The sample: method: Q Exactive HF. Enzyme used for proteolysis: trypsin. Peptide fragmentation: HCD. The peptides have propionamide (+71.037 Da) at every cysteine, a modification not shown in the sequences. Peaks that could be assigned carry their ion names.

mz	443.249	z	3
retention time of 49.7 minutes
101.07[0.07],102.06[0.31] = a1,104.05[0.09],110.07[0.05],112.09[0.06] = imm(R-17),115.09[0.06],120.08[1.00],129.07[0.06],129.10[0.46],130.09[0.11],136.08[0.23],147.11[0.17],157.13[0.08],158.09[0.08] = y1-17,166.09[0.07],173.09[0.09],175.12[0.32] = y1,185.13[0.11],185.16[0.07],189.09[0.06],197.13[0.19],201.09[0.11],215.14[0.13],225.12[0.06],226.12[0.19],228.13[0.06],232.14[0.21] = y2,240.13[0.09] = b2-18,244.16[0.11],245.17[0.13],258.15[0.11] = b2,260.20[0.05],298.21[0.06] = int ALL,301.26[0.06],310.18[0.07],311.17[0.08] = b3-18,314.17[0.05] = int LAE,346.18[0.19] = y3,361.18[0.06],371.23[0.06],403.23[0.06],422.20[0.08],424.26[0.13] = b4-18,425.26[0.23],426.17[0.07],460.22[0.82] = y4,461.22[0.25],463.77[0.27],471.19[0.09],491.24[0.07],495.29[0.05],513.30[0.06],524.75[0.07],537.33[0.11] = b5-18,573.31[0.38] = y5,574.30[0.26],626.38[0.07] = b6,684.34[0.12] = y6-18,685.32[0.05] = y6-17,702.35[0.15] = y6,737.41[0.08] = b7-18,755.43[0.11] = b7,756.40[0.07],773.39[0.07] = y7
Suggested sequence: EKALLAEINNGR (high, 99%)
PTMs: none; Theoretical neutral mass: 1326.7256 Da; Intensity explained: 39%; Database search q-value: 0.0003; Precursor neutral mass: 1326.725 Da; Stretches of unproven order: E1-K2, A3-L5